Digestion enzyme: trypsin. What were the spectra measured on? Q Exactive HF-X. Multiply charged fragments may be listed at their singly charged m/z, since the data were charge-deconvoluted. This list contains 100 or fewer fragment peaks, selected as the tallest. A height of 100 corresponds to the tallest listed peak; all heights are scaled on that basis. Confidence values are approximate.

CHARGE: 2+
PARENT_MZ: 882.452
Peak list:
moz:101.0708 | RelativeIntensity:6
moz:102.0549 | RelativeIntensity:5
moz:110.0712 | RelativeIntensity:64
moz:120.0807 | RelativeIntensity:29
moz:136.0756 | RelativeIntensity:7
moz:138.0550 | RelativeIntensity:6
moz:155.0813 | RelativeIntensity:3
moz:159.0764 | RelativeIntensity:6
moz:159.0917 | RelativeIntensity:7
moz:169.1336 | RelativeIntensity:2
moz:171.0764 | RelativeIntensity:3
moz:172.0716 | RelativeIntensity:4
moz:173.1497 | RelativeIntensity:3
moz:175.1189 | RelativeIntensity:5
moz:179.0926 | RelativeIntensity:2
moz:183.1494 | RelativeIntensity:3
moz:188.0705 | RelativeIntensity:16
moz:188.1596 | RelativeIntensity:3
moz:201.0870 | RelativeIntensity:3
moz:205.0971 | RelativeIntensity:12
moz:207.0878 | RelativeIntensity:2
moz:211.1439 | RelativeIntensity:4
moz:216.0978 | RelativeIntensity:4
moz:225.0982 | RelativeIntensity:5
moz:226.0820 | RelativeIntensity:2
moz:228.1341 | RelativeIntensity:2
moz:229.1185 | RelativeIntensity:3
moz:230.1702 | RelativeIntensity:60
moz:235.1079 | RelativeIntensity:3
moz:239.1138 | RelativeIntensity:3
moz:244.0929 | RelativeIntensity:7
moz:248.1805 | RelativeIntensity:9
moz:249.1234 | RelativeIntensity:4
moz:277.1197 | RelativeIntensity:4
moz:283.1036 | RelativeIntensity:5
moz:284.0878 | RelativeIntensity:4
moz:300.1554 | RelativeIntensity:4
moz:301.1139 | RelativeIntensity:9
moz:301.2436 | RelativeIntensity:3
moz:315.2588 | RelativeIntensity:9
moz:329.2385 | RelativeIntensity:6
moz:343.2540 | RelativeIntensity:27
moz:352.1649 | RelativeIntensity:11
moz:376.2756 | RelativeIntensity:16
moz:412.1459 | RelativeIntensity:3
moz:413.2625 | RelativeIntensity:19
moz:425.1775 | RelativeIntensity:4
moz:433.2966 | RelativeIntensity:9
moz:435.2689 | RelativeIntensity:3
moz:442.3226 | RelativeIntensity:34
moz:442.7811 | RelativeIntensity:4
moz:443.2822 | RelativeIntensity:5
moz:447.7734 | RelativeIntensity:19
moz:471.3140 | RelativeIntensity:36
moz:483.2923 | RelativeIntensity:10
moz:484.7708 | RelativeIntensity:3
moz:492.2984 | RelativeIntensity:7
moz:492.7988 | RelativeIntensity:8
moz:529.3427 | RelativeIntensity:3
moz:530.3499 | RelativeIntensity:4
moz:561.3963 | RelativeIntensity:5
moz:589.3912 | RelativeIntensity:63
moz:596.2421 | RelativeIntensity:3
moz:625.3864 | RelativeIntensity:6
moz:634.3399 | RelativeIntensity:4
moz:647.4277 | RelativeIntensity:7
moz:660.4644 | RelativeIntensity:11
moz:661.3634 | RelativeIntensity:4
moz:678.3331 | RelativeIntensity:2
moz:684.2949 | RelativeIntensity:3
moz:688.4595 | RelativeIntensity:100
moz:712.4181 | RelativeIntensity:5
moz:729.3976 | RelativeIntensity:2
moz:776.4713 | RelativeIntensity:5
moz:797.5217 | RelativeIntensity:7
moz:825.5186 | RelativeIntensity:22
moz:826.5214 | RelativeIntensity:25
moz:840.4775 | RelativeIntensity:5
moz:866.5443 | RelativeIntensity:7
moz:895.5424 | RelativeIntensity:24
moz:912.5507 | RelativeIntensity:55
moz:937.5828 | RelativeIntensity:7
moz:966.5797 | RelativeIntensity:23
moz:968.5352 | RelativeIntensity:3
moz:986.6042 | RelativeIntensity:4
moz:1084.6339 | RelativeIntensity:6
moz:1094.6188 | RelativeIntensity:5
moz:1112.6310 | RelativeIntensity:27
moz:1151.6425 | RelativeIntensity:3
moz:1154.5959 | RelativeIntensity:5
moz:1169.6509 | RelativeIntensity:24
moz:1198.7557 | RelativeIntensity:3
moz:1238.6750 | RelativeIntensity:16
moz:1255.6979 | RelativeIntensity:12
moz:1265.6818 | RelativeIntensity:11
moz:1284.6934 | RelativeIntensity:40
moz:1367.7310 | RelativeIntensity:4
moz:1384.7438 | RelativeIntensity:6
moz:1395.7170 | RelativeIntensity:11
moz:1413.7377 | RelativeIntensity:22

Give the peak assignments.
| m/z | ion |
|---|---|
| 102.05 | immonium E |
| 110.07 | immonium H |
| 120.08 | immonium F |
| 159.08 | internal SA |
| 159.09 | immonium W |
| 172.07 | internal GN |
| 201.09 | internal AE |
| 205.10 | y1 |
| 207.09 | internal HS-18 |
| 216.10 | internal NE-28 |
| 225.10 | internal HS |
| 226.08 | internal NE-18 |
| 230.17 | tag ion |
| 244.09 | internal NE |
| 249.12 | internal EF-28 |
| 277.12 | internal EF |
| 283.10 | internal EGN-18 |
| 301.11 | internal EGN |
| 315.26 | a1 |
| 343.25 | b1 |
| 352.16 | y2 |
| 425.18 | internal HSAE |
| 442.32 | b2 |
| 447.77 | b6-18^2 |
| 483.29 | b7-18^2 |
| 492.30 | b7^2 |
| 492.80 | b7^2 isotope |
| 561.40 | a3 |
| 589.39 | b3 |
| 660.46 | a4 |
| 688.46 | b4 |
| 797.52 | a5 |
| 825.52 | b5 |
| 912.55 | b6 |
| 1084.63 | a8 |
| 1094.62 | b8-18 |
| 1112.63 | b8 |
| 1151.64 | b9-18 |
| 1169.65 | b9 |
| 1265.68 | b10-18 |
| 1395.72 | b11-17 |

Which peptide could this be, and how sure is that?
* [TMT6plex]-LVFVHSAEGNEFW - 0.99

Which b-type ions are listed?
b1, b2, b3, b4, b5, b6, b7, b8 and b9.

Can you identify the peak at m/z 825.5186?
The peak at m/z 825.5186 belongs to b5, i.e. the first 5 residues (LVFVH), charge 1+.